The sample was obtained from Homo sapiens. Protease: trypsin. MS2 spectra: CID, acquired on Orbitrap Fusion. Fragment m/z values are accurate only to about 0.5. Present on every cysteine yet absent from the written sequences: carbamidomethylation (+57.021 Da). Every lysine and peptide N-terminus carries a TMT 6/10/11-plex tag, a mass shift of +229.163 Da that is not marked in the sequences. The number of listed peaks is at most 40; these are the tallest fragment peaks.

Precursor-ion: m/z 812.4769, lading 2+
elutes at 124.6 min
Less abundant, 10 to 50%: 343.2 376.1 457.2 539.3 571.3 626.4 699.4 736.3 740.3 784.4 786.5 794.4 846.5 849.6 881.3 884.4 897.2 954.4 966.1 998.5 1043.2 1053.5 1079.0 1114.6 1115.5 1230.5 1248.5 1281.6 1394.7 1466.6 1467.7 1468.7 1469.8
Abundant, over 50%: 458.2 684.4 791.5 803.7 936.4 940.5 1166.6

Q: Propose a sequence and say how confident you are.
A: LDLLEANSYK
Confidence: 0.90
Other candidates: none close

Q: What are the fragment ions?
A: 343.2 (b1) | 376.1 (y1) | 458.2 (b2) | 539.3 (y2) | 571.3 (b3) | 626.4 (y3) | 684.4 (b4) | 740.3 (y4) | 794.4 (y5-NH3) | 803.7 (p-H2O++) | 884.4 (b6) | 940.5 (y6) | 998.5 (b7) | 1053.5 (y7) | 1166.6 (y8) | 1230.5 (b9-H2O) | 1248.5 (b9) | 1281.6 (y9)

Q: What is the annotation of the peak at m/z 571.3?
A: m/z 571.3 is identified as b3, representing the first 3 residues (LDL), charge 1+.

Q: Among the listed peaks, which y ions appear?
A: y1, y2, y3, y4, y6, y7, y8 and y9.

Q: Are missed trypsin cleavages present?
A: Count: 0.